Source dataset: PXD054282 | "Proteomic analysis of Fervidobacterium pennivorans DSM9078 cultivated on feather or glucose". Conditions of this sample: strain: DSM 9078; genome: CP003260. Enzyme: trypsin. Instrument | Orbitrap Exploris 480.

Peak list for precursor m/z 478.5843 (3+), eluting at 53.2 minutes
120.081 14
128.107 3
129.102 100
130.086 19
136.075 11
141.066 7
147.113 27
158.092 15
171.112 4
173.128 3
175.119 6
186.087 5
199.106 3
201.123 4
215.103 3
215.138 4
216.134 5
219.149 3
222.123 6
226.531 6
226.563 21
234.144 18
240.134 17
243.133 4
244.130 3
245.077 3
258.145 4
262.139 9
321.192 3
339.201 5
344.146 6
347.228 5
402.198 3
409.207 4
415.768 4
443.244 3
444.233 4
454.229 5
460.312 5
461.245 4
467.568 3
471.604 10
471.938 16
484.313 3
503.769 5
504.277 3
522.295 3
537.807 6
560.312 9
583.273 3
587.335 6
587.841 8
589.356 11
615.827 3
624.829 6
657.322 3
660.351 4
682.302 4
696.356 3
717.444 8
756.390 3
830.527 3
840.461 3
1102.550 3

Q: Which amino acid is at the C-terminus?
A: It is lysine (K).

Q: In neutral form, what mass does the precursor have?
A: 1432.731 Da, where the mass equals 3 times (m/z − 1.00728).

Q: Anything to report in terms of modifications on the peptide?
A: No, nothing to report.

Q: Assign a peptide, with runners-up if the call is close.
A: NAEIDRVNLFDK
Assignment confidence: confident
Alternative assignments: none close

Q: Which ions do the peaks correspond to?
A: 120.081 = imm. F | 129.102 = y1-H2O | 130.086 = y1-NH3 | 147.113 = y1 | 158.092 = a2 | 186.087 = b2 | 244.130 = y2-H2O | 262.139 = y2 | 409.207 = y3 | 503.769 = y8++ | 504.277 = y4-H2O | 522.295 = y4 | 560.312 = y9++ | 615.827 = y10-H2O++ | 624.829 = y10++ | 660.351 = y11++

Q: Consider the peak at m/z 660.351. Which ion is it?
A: For m/z 660.351, the assignment is y11++: the last 11 residues (AEIDRVNLFDK), charge 2+.

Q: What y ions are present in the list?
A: y1, y2, y3, y4, y8, y9, y10 and y11.